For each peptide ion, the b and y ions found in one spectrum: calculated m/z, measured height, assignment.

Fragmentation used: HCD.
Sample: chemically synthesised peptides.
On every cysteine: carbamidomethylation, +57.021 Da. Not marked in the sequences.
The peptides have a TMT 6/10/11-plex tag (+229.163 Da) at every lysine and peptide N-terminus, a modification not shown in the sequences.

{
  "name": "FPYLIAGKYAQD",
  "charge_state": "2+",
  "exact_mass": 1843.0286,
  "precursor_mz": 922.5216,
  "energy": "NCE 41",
  "MZ": [377.24, 474.29, 637.35, 674.92, 750.44, 756.45, 791.97, 853.46, 863.52, 910.48, 934.56, 981.52, 991.58, 1094.60, 1207.69, 1370.75, 1467.80],
  "height": [100, 18, 47, 12, 47, 4, 3, 13, 25, 36, 10, 41, 6, 18, 12, 5, 20],
  "ion": ["b1", "b2", "b3", "b8^2", "b4", "b9^2", "b10^2", "y5", "b5", "y6", "b6", "y7", "b7", "y8", "y9", "y10", "y11"]
}

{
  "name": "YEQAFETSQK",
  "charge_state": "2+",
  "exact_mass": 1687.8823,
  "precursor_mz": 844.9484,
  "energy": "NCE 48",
  "MZ": [376.28, 393.23, 504.33, 522.28, 591.37, 650.33, 692.41, 721.37, 821.46, 868.44, 968.53, 997.48, 1098.53],
  "height": [44, 88, 14, 100, 16, 73, 9, 36, 3, 10, 2, 7, 1],
  "ion": ["y1", "b1", "y2", "b2", "y3", "b3", "y4", "b4", "y5", "b5", "y6", "b6", "b7"]
}

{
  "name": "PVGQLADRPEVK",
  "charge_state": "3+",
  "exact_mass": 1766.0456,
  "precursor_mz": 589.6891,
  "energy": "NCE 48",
  "MZ": [327.22, 351.22, 376.28, 426.29, 429.27, 475.34, 483.31, 522.31, 533.81, 604.39, 611.37, 671.39, 701.44, 724.46, 795.49, 857.54, 910.52, 1341.77, 1440.84],
  "height": [8, 8, 98, 50, 31, 64, 53, 7, 5, 31, 100, 7, 81, 20, 9, 6, 16, 5, 5],
  "ion": ["b1", "y4^2", "y1", "b2", "y5^2", "y2", "b3", "y7^2", "b8^2", "y3", "b4", "y10^2", "y4", "b5", "b6", "y5", "b7", "y10", "y11"]
}

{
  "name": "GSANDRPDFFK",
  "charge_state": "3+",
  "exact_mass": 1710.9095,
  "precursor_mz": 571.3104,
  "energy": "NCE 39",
  "MZ": [287.19, 374.22, 376.28, 415.72, 441.75, 445.26, 519.80, 521.76, 523.34, 559.30, 577.31, 595.29, 634.34, 668.83, 669.85, 670.41, 674.33, 713.37, 785.44, 882.49],
  "height": [7, 13, 41, 42, 8, 15, 35, 100, 36, 20, 5, 4, 3, 5, 4, 70, 55, 4, 16, 37],
  "ion": ["b1", "b2", "y1", "b6^2", "y5^2", "b3", "y6^2", "b8^2", "y2", "b4", "y7^2", "b9^2", "y8^2", "b10^2", "y9^2", "y3", "b5", "y10^2", "y4", "y5"]
}

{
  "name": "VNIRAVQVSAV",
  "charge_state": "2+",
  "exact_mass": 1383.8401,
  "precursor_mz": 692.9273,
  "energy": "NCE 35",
  "MZ": [118.09, 189.12, 276.16, 329.24, 375.22, 392.26, 441.79, 443.28, 503.28, 505.82, 555.35, 556.37, 598.87, 634.39, 712.47, 783.50, 829.49, 882.57, 942.57, 1010.63, 1056.62, 1109.70, 1196.73],
  "height": [12, 20, 8, 21, 3, 7, 11, 15, 2, 75, 44, 16, 100, 49, 4, 2, 4, 8, 5, 14, 21, 5, 5],
  "ion": ["y1", "y2", "y3", "b1", "y4", "b5^2", "b6^2", "b2", "y5", "b7^2", "b8^2", "b3", "b9^2", "b10^2", "b4", "b5", "y8", "b6", "y9", "b7", "y10", "b8", "b9"]
}

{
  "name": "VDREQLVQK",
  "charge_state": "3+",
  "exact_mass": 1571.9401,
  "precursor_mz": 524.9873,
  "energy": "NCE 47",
  "MZ": [300.69, 329.24, 376.28, 429.24, 444.27, 485.78, 504.33, 535.31, 565.35, 603.40, 716.49, 729.41, 844.55, 857.47, 970.55, 973.59, 1197.68],
  "height": [19, 31, 94, 35, 84, 19, 100, 9, 10, 57, 20, 42, 7, 14, 10, 9, 6],
  "ion": ["b3^2", "b1", "y1", "b5^2", "b2", "b6^2", "y2", "b7^2", "y7^2", "y3", "y4", "b4", "y5", "b5", "b6", "y6", "b8"]
}

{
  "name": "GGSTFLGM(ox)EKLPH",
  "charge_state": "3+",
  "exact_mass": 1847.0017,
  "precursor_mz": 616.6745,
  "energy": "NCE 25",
  "MZ": [156.08, 253.13, 362.24, 366.21, 426.76, 500.28, 528.79, 532.29, 585.33, 679.36, 709.39, 723.47, 741.90, 792.45, 798.45, 849.47, 852.51, 999.55, 1056.57, 1125.54],
  "height": [17, 91, 7, 7, 3, 4, 8, 7, 5, 21, 2, 4, 31, 11, 100, 8, 3, 2, 3, 1],
  "ion": ["y1", "y2", "y4^2", "y3", "y5^2", "y6^2", "y7^2", "b4", "y8^2", "b5", "y10^2", "y4", "b10^2", "b6", "b11^2", "b7", "y5", "y6", "y7", "b9"]
}

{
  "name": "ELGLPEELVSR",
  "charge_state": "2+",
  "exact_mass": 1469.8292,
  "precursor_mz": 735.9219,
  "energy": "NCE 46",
  "MZ": [175.12, 262.15, 359.21, 361.22, 472.30, 474.30, 529.32, 603.35, 642.40, 732.39, 739.46, 829.44, 868.50, 942.53, 997.54, 999.55, 1110.62, 1112.63],
  "height": [53, 16, 76, 8, 32, 25, 100, 18, 85, 2, 2, 16, 20, 2, 12, 8, 1, 8],
  "ion": ["y1", "y2", "b1", "y3", "b2", "y4", "b3", "y5", "b4", "y6", "b5", "y7", "b6", "y8", "b7", "y9", "b8", "y10"]
}

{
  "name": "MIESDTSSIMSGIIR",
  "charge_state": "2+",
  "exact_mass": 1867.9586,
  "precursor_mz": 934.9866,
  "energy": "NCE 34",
  "MZ": [175.12, 361.21, 474.29, 545.34, 603.34, 676.38, 690.37, 805.40, 906.44, 963.53, 1064.58, 1080.51, 1193.59, 1266.64, 1395.68, 1508.76],
  "height": [50, 100, 50, 8, 42, 8, 8, 58, 8, 8, 50, 17, 8, 25, 25, 25],
  "ion": ["y1", "b1", "b2", "y5", "b3", "y6", "b4", "b5", "b6", "y9", "y10", "b8", "b9", "y12", "y13", "y14"]
}

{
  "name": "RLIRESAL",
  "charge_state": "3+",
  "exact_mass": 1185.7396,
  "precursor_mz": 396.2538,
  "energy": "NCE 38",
  "MZ": [132.10, 193.64, 203.14, 250.18, 306.72, 384.77, 386.27, 401.25, 449.30, 492.81, 528.33, 575.31, 612.44, 688.40, 801.48],
  "height": [100, 50, 14, 9, 12, 10, 9, 3, 17, 19, 9, 17, 9, 17, 14],
  "ion": ["y1", "b1^2", "y2", "b2^2", "b3^2", "b4^2", "b1", "y7^2", "b5^2", "b6^2", "b7^2", "y5", "b3", "y6", "y7"]
}

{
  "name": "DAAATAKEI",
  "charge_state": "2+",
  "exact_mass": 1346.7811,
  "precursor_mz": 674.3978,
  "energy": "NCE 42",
  "MZ": [345.20, 416.23, 487.27, 544.33, 558.31, 608.85, 618.40, 659.36, 689.44, 730.39, 790.49, 861.52, 932.56, 1003.60],
  "height": [100, 63, 78, 27, 68, 23, 34, 62, 32, 38, 30, 27, 29, 28],
  "ion": ["b1", "b2", "b3", "b7^2", "b4", "b8^2", "y3", "b5", "y4", "b6", "y5", "y6", "y7", "y8"]
}

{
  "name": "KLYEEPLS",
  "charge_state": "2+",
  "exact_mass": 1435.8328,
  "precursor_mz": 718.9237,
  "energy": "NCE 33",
  "MZ": [219.13, 316.19, 445.23, 496.81, 561.33, 587.43, 609.86, 666.40, 700.51, 863.58, 992.62, 1121.66],
  "height": [6, 34, 1, 37, 100, 9, 89, 62, 6, 5, 13, 26],
  "ion": ["y2", "y3", "y4", "b4^2", "b5^2", "b1", "b6^2", "b7^2", "b2", "b3", "b4", "b5"]
}

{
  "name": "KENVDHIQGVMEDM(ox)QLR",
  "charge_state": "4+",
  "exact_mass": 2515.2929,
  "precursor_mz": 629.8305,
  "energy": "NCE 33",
  "MZ": [175.12, 288.20, 358.74, 394.56, 415.76, 416.26, 432.26, 465.29, 469.71, 474.94, 493.95, 522.81, 526.97, 563.30, 591.34, 647.88, 652.01, 678.32, 711.91, 740.42, 789.95, 807.37, 938.41, 1044.61, 1094.50, 1222.56],
  "height": [11, 3, 3, 25, 3, 5, 5, 3, 3, 20, 29, 78, 6, 3, 100, 18, 2, 3, 3, 6, 2, 5, 8, 3, 6, 2],
  "ion": ["y1", "y2", "b2^2", "b6^3", "b3^2", "y3", "b7^3", "b4^2", "y7^2", "b8^3", "b9^3", "b5^2", "b10^3", "y4", "b6^2", "b7^2", "b13^3", "y5", "b8^2", "b9^2", "b10^2", "y6", "y7", "b5", "y9", "y10"]
}